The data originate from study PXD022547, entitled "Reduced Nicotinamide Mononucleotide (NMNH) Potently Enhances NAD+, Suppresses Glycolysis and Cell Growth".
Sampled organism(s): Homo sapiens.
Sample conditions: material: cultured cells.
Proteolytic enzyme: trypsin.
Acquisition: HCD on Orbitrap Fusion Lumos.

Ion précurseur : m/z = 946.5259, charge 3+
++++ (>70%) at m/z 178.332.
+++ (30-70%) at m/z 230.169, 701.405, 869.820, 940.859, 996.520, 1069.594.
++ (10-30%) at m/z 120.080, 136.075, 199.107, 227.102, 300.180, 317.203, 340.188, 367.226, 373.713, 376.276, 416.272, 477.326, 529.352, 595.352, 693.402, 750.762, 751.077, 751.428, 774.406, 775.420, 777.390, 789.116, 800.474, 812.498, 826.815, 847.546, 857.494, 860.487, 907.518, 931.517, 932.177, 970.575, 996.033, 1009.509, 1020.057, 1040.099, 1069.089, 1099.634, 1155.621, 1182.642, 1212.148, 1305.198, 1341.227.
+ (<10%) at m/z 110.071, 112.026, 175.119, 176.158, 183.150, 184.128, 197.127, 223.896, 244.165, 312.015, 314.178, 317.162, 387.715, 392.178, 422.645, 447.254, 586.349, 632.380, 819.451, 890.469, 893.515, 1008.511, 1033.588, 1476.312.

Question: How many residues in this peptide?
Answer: The peptide has 23 residues.

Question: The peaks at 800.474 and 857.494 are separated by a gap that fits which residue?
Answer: A difference of 57.020 is observed; it matches glycine (G), residue mass 57.021.

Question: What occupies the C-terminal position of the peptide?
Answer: Lysine, written K.

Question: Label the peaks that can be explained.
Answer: 376.276: y1 | 477.326: y2 | 847.546: y6 | 595.352: y9 2+ | 819.451: y13 2+ | 1069.089: y18 2+ | 317.203: b1 | 416.272: b2 | 529.352: b3 | 701.405: b5 | 800.474: b6 | 857.494: b7 | 970.575: b8 | 996.033: b17 2+ | 586.349: y9-H2O 2+ | 1182.642: b10-H2O | 940.859: p-NH3 3+ | 120.080: F immonium | 230.169: whole tag

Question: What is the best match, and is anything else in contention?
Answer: [+229.1629]-SVLGDVGITEVFSDRADLSGITK[+229.1629] (0.99)

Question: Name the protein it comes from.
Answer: Alpha-1-antiproteinase (SERPINA1, P34955, Bos taurus), residues 323 to 345.

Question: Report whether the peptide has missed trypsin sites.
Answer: The enzyme failed to cut after R15, giving a count of 1.

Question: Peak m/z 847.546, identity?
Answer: The ion observed at m/z 847.546 is y6. It represents the last 6 residues (LSGITK), charge 1+.